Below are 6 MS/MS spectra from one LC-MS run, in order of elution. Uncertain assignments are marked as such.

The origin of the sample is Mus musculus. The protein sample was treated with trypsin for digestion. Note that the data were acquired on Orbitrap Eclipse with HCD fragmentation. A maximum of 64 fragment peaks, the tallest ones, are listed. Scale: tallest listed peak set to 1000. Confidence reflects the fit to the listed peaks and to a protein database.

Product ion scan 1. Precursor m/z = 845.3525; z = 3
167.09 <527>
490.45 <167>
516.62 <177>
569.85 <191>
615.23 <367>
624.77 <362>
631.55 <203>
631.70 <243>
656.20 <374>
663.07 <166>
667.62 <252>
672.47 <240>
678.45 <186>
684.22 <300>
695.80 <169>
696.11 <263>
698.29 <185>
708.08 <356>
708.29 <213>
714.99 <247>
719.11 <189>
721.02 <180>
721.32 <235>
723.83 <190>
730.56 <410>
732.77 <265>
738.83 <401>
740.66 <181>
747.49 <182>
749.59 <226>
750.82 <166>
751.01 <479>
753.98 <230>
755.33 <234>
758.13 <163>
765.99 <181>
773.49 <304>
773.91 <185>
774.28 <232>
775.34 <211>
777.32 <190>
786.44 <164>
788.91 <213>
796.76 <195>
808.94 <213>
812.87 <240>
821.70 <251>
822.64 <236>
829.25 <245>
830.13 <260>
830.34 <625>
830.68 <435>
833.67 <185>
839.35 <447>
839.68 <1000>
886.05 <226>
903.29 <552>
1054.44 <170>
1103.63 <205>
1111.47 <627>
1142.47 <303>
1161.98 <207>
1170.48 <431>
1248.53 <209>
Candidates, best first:
#1 HGSGSGH(+57.02)SSSYGQHGSGSGWSSSSGR 0.15
#2 H(+57.02)GSGSGHSSSYGQHGSGSGWSSSSGR 0.10
#3 none of these 0.75
Positional isomers that this scan does not fully resolve.
Fragment matches (top candidate):
a2 167.09
y13++ 624.77
precursor-H2O+++ 839.35
precursor-NH3+++ 839.68
y12 1111.47
y24++ 1170.48
y13 1248.53

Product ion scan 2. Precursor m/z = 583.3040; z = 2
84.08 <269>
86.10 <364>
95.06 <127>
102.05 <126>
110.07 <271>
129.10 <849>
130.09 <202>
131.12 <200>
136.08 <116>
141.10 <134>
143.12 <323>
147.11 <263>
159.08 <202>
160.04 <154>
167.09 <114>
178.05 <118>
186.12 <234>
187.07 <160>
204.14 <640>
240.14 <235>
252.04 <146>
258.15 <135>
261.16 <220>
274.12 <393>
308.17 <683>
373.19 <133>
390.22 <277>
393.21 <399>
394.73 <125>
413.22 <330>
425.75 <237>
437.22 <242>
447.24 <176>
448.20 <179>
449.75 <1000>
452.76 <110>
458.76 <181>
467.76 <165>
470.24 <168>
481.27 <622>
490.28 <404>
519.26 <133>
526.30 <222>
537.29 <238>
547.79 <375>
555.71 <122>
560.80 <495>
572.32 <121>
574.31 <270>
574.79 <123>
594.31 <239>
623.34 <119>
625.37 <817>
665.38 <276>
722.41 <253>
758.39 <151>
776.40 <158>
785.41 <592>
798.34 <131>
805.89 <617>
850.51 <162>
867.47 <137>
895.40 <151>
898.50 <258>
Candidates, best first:
#1 ADEK(+57.02)KFWGK 0.45
#2 ADEKK(+57.02)FWGK 0.25
#3 none of these 0.30
Positional isomers that this scan does not fully resolve.
Fragment matches (top candidate):
imm K-NH3 84.08
imm E 102.05
y1-H2O 129.10
y1-NH3 130.09
y1 147.11
a2 159.08
y2-H2O 186.12
b2 187.07
y2 204.14
y3-NH3 373.19
y3 390.22
y6++ 425.75
y7-H2O++ 481.27
y7++ 490.28
y4 537.29
y8++ 547.79
precursor-H2O++ 574.31
precursor-NH3++ 574.79
y5 665.38
b6-H2O 758.39
b6 776.40
y6 850.51

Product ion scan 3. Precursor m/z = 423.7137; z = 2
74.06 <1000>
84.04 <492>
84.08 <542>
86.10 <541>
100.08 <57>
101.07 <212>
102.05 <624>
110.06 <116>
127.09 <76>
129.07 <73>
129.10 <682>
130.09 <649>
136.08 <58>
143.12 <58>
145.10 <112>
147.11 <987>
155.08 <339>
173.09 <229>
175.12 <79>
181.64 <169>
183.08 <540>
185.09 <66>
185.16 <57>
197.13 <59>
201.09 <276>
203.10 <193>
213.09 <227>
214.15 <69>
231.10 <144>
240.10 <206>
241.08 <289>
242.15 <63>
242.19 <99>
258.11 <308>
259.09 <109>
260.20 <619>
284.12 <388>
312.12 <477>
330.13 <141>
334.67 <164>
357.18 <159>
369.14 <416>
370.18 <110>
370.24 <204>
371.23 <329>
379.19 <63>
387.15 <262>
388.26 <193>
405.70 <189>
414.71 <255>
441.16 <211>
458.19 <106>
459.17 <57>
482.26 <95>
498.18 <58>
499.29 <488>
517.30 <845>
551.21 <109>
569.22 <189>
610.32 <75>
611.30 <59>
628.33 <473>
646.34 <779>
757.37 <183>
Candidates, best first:
#1 (+27.99)-ATEEQLK 0.85
#2 none of these 0.15
Cleavages seen: 5 of 6
Fragment matches:
imm T 74.06
imm E-H2O 84.04
imm K-NH3 84.08
imm L/I 86.10
imm Q 101.07
imm E 102.05
y1-H2O 129.10
y1-NH3 130.09
y1 147.11
a2 173.09
b2-H2O 183.08
b2 201.09
int(TE-CO) 203.10
int(TE-H2O) 213.09
int(QL-CO) 214.15
int(TE) 231.10
int(EQ-H2O) 240.10
int(EE-H2O) 241.08
int(QL) 242.15
y2-H2O 242.19
int(EQ) 258.11
int(EE) 259.09
y2 260.20
b3-H2O 312.12
b3 330.13
int(EEQ-H2O) 369.14
y3-H2O 370.24
y3-NH3 371.23
int(EEQ) 387.15
y3 388.26
precursor-H2O++ 414.71
b4-H2O 441.16
b4 459.17
y4-H2O 499.29
y4 517.30
b5-H2O 569.22
y5-H2O 628.33
y5 646.34

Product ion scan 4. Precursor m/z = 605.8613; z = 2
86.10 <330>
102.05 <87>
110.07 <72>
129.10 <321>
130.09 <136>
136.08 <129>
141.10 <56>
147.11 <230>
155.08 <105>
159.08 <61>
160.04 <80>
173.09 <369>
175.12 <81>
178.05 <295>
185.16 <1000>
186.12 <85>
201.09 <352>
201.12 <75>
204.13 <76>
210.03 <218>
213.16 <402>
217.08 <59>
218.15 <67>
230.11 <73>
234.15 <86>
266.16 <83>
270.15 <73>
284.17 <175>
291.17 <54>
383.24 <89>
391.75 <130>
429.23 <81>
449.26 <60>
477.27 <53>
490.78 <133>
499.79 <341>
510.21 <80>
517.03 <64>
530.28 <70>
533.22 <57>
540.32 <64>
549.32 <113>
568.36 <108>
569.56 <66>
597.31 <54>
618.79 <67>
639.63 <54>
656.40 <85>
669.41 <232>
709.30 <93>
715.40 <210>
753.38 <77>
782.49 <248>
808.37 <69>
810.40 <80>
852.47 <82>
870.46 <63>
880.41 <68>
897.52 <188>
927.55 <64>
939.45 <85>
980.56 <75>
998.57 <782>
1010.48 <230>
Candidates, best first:
#1 LVTDLTK(+57.02)VHK 0.75
#2 none of these 0.25
Fragment matches:
imm L/I 86.10
imm H 110.07
y1-H2O 129.10
y1-NH3 130.09
y1 147.11
a2 185.16
int(VT) 201.12
b2 213.16
int(TD) 217.08
y2-H2O 266.16
y2 284.17
y3 383.24
y6++ 391.75
b4 429.23
y7++ 449.26
y8-H2O++ 490.78
y8++ 499.79
y9-H2O++ 540.32
y9++ 549.32
y4 568.36
y5 669.41
y6 782.49
y7 897.52
b8 927.55
y8-H2O 980.56
y8 998.57

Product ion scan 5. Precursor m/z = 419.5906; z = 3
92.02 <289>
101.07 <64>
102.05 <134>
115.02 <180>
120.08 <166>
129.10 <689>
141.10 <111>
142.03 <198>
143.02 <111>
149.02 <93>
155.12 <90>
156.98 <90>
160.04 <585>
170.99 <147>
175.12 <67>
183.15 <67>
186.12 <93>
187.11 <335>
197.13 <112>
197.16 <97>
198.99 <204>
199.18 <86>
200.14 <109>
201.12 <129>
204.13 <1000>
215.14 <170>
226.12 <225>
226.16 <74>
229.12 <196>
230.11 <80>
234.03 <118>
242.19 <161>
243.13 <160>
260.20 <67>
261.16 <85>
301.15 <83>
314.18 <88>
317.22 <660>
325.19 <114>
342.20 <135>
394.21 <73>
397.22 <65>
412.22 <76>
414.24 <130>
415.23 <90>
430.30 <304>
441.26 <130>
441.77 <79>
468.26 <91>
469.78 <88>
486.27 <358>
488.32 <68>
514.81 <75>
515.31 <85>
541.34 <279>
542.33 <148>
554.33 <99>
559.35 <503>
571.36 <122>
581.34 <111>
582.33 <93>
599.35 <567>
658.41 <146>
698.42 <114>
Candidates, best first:
#1 VTK(+114.03)RVELGIK 0.85
#2 none of these 0.15
Cleavages seen: 6 of 9
Fragment matches:
imm E 102.05
y1-H2O 129.10
b2 201.12
y2-H2O 242.19
y2 260.20
y3 317.22
int(VEL) 342.20
b6++ 414.24
y4 430.30
y5-H2O 541.34
y5 559.35
a4 571.36
b4-H2O 581.34
b4 599.35
y6 658.41
b5 698.42

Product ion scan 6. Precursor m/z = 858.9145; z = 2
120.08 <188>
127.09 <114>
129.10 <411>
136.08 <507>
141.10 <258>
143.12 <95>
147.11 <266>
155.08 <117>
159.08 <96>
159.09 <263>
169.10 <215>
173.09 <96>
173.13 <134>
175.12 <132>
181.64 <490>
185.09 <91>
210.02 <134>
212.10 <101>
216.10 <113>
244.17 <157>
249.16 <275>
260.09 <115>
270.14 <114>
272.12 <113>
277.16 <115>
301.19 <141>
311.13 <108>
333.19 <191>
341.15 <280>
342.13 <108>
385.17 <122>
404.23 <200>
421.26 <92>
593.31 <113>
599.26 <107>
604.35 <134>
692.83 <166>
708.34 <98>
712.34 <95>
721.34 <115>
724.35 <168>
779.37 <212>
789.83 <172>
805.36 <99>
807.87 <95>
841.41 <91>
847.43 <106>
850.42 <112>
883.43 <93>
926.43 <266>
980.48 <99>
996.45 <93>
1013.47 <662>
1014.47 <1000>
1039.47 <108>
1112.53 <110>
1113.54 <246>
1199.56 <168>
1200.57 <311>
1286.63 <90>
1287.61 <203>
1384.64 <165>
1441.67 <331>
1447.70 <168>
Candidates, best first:
#1 LYGPSSVSFADD(+57.02)FVR 0.70
#2 none of these 0.30
Fragment matches:
imm F 120.08
imm Y 136.08
y1 175.12
a2 249.16
int(PSS) 272.12
b2 277.16
y3-NH3 404.23
y3 421.26
y4 593.31
y5 708.34
y13-NH3++ 712.34
y6 779.37
y7 926.43
y8-NH3 996.45
y8 1013.47
y9 1112.53
y10 1199.56